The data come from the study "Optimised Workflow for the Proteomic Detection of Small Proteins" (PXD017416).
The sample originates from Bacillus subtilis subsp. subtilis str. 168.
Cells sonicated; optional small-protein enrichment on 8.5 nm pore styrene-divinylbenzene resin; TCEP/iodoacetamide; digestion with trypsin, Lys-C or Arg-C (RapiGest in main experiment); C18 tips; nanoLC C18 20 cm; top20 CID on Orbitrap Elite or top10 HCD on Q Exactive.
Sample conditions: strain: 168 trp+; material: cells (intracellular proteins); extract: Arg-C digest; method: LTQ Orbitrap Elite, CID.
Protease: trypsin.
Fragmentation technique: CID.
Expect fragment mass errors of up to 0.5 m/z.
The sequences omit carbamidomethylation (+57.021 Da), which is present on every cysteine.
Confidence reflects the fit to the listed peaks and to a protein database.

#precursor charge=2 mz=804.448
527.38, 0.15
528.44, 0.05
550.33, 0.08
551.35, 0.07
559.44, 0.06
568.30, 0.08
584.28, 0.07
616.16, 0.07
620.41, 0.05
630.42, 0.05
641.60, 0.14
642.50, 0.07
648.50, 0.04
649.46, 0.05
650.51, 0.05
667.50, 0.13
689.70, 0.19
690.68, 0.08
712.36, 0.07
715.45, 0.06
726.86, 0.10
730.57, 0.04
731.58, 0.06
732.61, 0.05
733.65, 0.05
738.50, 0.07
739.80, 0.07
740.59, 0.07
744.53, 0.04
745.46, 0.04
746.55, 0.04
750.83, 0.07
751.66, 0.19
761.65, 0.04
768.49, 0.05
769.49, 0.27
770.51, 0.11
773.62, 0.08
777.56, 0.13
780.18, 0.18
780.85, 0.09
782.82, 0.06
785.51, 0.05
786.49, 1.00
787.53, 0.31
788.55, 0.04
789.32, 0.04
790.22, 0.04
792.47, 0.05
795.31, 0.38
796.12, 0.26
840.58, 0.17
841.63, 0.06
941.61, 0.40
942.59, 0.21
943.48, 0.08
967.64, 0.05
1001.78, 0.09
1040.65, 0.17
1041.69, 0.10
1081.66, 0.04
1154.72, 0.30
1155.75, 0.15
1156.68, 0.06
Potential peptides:
1. [Delta:H(2)C(2)]-EGLKNVTAGANPVGVR (strong)
Matched intensity: 43%; Cleavages seen: 7 of 15
Fragment annotation: y5 527.38, y5 isotope 528.44, b5-H2O 550.33, b5 568.30, y6 641.60, y6 isotope 642.50, b6-H2O 649.46, b6-NH3 650.51, b6 667.50, b7 768.49, y8 769.49, y8 isotope 770.51, prec-H2O++ 795.31, y9 840.58, y9 isotope 841.63, y10 941.61, y10 isotope 942.59, b10 967.64, y11 1040.65, y11 isotope 1041.69, b11 1081.66, y12 1154.72, y12 isotope 1155.75